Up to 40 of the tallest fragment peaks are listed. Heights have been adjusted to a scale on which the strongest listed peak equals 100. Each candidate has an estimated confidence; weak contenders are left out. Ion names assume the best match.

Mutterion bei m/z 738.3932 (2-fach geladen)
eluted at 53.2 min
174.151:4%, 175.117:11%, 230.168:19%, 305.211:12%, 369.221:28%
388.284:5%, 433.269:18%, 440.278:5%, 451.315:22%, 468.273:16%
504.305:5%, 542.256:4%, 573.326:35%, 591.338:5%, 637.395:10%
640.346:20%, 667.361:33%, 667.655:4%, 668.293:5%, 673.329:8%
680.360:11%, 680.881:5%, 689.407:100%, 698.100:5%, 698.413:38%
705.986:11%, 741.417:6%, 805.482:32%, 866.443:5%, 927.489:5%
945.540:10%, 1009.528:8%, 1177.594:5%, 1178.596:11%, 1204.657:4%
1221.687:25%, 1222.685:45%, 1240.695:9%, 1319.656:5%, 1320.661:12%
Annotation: 305.211 = cleaved tag | 433.269 = b1 | 451.315 = y1 | 504.305 = b2 | 573.326 = b3-H3PO4 | 637.395 = y2 | 689.407 = precursor-H3PO4^2 | 741.417 = b5-H3PO4 | 805.482 = y4 | 927.489 = b6-H3PO4 | 945.540 = y6-H3PO4
Best hit: [TMTpro]-QAS[Phospho]PAWK[TMTpro]
Match confidence: confident
Could also be: none in contention
Precursor mass error: -7.6 ppm | Matched intensity: 41% | Protein match: Male-enhanced antigen 1 (MEA1, Q16626) | Protein's organism: Homo sapiens | Neutral mass: 1474.772 Da | Residues the ladder does not order: P4-A5

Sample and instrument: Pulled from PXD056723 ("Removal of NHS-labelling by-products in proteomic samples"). Species listed for the study: Homo sapiens and Bos taurus. Conditions of this sample: strain: Expi293; material: cell line tryptic peptides; treatment: pooled quench conditions; extract: phosphopeptide enriched (Zr IMAC); pooled channels: Tris, hydroxylamine, methylamine quench. The enzyme used for digestion was trypsin. Instrument: Orbitrap Ascend, HCD.